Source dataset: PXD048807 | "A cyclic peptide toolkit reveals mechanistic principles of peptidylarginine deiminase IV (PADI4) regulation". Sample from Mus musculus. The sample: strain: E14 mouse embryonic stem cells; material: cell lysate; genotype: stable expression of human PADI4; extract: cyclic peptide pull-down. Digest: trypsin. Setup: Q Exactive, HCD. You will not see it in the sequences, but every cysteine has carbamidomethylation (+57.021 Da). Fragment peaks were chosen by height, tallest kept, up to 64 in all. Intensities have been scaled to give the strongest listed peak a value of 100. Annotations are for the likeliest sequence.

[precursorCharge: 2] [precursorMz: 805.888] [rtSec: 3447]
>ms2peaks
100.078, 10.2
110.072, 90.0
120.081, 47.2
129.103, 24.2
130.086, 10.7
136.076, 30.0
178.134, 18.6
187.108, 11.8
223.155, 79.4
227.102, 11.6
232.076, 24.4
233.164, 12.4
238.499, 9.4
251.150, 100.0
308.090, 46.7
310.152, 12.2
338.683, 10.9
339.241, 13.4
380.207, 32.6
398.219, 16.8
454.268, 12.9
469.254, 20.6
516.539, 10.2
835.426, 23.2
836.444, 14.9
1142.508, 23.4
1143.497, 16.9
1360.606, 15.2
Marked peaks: 251.150 b2; 110.072 imm. H; 223.155 a2; 120.081 imm. F; 308.090 y2; 380.207 b3-H2O; 136.076 imm. Y; 232.076 int(AC); 1142.508 y9; 469.254 b4; 398.219 b3; 1360.606 y11; 339.241 int(PLK); 454.268 int(PLKD)
Suggested sequence: HLFAPLKDYFACE, 90%
Modifications: only the fixed ones
Molecular formula: C76H107N17O20S
Matched intensity: 74%
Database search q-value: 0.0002
Protein match: DNA (cytosine-5)-methyltransferase 3B (Dnmt3b, O88509)
Organism: Mus musculus
Measured neutral mass: 1609.761 Da